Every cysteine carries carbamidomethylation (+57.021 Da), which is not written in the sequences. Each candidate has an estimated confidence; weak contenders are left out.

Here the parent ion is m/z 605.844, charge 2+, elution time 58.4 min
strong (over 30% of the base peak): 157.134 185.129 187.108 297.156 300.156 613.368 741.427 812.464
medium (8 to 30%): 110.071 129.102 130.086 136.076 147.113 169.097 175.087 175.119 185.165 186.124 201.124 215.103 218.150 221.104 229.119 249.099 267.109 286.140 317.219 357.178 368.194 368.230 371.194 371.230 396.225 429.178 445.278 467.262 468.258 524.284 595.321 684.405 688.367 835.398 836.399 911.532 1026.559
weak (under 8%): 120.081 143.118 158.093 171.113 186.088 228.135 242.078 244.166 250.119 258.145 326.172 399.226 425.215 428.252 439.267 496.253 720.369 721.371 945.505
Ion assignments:
147.113  y1 +K
218.150  y2 +A
317.219  y3 +V
445.278  y4 +Q
613.368  y6 +PA
684.405  y7 +A
741.427  y8 +G
812.464  y9 +A
911.532  y10 +V
1026.559  y11 +D
185.129  b2 +AL
300.156  b3 +D
399.226  b4 +V
129.102  y1-H2O
130.086  y1-NH3
201.124  y2-NH3
428.252  y4-NH3
157.134  a2
371.230  a4
143.118  VA-CO internal
169.097  AP internal
171.113  VA internal
187.108  DV-CO internal
215.103  DV internal
228.135  QV internal
229.119  LD internal
286.140  DVA internal
297.156  PAQ internal
368.194  APAQ internal
396.225  PAQV internal
467.262  PAQVA internal
Hits:
1. ALDVAGAPAQVAK, 99%
Formula: C53H91N15O17
Calculated mass: 1209.6717 Da
Share of listed intensity explained: 72%
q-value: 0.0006
From protein: L-erythro-3,5-diaminohexanoate dehydrogenase (kdd, Q8RHX3)
Position in protein: 168-180
Residues the ladder does not order: A1-L2, P8-A9

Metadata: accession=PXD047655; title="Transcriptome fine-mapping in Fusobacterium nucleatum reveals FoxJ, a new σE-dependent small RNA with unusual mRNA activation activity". Organism: Fusobacterium nucleatum subsp. nucleatum ATCC 23726. Conditions of this sample: strain: ATCC 23726; material: cells; genome: NZ_CP028109.1. The protease here was trypsin. MS/MS on Orbitrap Fusion, fragmentation by HCD.